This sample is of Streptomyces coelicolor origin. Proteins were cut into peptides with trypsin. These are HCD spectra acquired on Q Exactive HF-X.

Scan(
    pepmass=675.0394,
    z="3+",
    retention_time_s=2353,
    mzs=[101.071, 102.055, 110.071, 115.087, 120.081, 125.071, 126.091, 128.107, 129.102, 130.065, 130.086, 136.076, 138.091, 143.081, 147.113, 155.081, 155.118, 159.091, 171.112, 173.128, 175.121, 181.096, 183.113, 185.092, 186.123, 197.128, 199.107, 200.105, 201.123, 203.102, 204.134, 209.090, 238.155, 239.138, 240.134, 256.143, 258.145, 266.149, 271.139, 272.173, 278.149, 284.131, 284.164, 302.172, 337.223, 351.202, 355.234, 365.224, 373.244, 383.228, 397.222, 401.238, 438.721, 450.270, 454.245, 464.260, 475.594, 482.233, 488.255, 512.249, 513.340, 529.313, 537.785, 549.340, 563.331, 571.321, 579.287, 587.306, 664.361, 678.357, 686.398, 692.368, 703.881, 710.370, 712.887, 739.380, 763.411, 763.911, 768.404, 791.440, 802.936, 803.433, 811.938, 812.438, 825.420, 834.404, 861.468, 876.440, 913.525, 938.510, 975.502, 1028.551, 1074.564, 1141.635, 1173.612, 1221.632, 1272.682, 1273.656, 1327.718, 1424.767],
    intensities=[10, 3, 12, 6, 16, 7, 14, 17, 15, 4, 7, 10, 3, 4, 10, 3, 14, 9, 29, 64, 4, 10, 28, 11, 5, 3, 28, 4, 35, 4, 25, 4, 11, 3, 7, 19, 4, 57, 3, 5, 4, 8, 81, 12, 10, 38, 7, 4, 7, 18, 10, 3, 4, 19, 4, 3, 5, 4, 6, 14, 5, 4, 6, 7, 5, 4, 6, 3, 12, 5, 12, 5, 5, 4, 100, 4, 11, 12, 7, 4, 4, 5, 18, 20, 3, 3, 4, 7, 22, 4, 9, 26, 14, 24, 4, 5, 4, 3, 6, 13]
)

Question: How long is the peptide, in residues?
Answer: Its length is 18 residues.

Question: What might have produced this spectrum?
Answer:
1. VTTVPTPWLDGK(ac)HVVFGK: 99%

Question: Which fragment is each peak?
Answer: 147.113: y1; 204.134: y2; 351.202: y3; 450.270: y4; 549.340: y5; 686.398: y6; 913.525: y8; 1028.551: y9; 1141.635: y10; 571.321: y10(2+); 1327.718: y11; 664.361: y11(2+); 1424.767: y12; 712.887: y12(2+); 763.411: y13(2+); 811.938: y14(2+); 861.468: y15(2+); 201.123: b2; 302.172: b3; 401.238: b4; 129.102: y1-18; 130.086: y1-17; 186.123: y2-18; 703.881: y12-18(2+); 802.936: y14-18(2+); 183.113: b2-18; 383.228: b4-18; 173.128: a2; 373.244: a4; 171.112: int(PT-28); 181.096: int(PT-18); 185.092: int(TT-18); 197.128: int(VP); 199.107: int(PT); 203.102: int(TT); 397.222: int(PWL); 464.260: int(GK(ac)HV); 512.249: int(PWLD); 739.380: int(PWLDGK(ac)); 110.071: imm H; 120.081: imm F; 126.091: imm K(ac)-17; 159.091: imm W; 763.911: y13(2+) M+1; 803.433: y14-18(2+) M+1; 812.438: y14(2+) M+1

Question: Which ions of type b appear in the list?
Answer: b2, b3 and b4.